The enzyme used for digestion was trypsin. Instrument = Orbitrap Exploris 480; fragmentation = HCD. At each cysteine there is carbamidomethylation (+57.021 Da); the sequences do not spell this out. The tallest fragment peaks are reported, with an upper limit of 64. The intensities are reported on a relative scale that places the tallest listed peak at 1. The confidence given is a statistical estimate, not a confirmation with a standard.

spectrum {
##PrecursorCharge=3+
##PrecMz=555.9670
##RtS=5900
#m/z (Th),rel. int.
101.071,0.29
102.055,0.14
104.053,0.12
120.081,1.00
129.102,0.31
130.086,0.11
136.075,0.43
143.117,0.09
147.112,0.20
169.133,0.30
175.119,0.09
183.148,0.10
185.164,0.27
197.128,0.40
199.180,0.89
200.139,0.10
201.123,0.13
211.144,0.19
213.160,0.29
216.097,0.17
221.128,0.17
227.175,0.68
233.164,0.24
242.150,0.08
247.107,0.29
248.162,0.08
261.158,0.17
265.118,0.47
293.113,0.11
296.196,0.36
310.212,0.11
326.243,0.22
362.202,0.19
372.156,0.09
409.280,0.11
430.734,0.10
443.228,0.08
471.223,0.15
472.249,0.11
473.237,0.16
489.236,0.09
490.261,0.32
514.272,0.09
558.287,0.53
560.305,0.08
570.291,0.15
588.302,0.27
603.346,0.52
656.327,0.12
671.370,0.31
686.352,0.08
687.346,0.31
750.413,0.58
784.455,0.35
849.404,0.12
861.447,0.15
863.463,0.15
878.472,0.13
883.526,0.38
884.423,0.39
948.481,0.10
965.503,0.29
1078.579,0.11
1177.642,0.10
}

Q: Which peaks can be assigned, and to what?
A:
147.112: y(1)
248.162: y(2)
362.202: y(3)
490.261: y(4)
603.346: y(5)
750.413: y(6)
878.472: y(7)
965.503: y(8)
1078.579: y(9)
293.113: b(2)
489.236: b(4)
588.302: b(5)
129.102: y(1)-H2O
130.086: y(1)-NH3
472.249: y(4)-H2O
473.237: y(4)-NH3
861.447: y(7)-NH3
430.734: y(7)-H2O++
948.481: y(8)-NH3
372.156: b(3)-H2O
471.223: b(4)-H2O
570.291: b(5)-H2O
102.055: a(1)
265.118: a(2)
560.305: a(5)
169.133: int. PV-CO
185.164: int. VI-CO
197.128: int. PV
201.123: int. IS
213.160: int. VI
216.097: int. SQ
233.164: int. FL-CO
242.150: int. LQ
261.158: int. FL
296.196: int. PVV
409.280: int. PVVI
101.071: imm Q
120.081: imm F
136.075: imm Y

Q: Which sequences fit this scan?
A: EYPVVISQFLQNTK
Confidence: 0.99
Likely interfering peptide: LLVILPEANK, charge 2, m/z 555.35; its peaks: b(2) 227.175, b(3) 326.243, y(5) 558.287, y(6) 671.370, y(7) 784.455, y(8) 883.526